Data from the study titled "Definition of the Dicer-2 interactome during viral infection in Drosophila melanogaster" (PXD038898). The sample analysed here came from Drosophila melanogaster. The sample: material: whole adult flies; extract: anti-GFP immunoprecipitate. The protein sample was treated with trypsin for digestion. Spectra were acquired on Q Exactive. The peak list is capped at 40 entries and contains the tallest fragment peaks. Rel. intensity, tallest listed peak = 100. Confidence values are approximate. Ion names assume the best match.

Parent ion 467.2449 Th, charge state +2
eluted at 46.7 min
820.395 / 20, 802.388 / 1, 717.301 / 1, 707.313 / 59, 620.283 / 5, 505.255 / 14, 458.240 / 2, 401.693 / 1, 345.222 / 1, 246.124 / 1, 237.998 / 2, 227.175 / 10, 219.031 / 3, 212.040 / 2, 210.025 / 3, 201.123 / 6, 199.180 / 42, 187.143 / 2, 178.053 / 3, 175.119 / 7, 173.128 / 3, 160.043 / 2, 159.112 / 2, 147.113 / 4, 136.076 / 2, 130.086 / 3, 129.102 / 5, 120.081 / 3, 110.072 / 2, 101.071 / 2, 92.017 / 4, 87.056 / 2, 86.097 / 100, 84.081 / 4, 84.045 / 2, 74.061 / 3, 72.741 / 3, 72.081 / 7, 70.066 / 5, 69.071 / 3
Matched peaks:
* 72.081 = immonium V
* 86.097 = immonium L/I
* 173.128 = internal LS-CO
* 175.119 = y1
* 199.180 = a2
* 201.123 = internal LS
* 227.175 = b2
* 345.222 = y3
* 401.693 = y7-H2O^2
* 458.240 = prec-H2O^2
* 505.255 = y4
* 620.283 = y5
* 707.313 = y6
* 802.388 = y7-H2O
* 820.395 = y7
Proposed peptide: ILSDC[Carbamidomethyl]AVR, 99%
Modifications: carbamidomethylation on C5
Molecular formula: C38H68N12O13S
Monoisotopic mass: 932.4750 Da
Taxon: Drosophila melanogaster